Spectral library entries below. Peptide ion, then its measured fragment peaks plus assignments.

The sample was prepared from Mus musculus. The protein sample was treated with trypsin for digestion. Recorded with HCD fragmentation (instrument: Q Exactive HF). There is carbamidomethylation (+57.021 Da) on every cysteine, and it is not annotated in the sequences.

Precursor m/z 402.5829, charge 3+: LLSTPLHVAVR
791.489:31[y7]  694.434:8[y6]  674.372:3  603.372:6[precursor++]  602.342:8
581.352:27[y5]  531.324:22  516.807:14  516.309:6[b10++]  490.283:4[y9++]
472.278:7  460.290:9  446.774:5[y8++]  444.291:19[y4]  442.773:20
442.272:10  407.267:6  396.247:40[y7++]  394.248:5  393.746:4
352.715:4  347.722:5[y6++]  347.204:4  345.224:9[y3]  303.957:8
302.197:12  295.519:4  294.181:8  291.179:30[y5++]  274.122:4
260.197:10  246.128:19  227.176:7[b2]  215.139:4  211.144:5[internal PL]
199.180:35[a2]  197.128:6  189.087:5[internal ST]  187.145:5  185.056:4
183.149:9[internal PL-CO]  183.113:4  175.118:24[y1]  173.129:13  171.113:6[internal VA]
169.134:6  161.092:9[internal ST-CO]  159.091:4  157.134:4  155.117:4
155.082:5  147.112:14  143.118:18[internal VA-CO]  143.082:6  136.076:8
130.086:5  129.102:26  120.081:35  116.071:8  112.087:5[immonium R-NH3]
110.071:11[immonium H]  102.055:4  86.097:100[immonium L/I]  84.081:22
Match probability: 0.99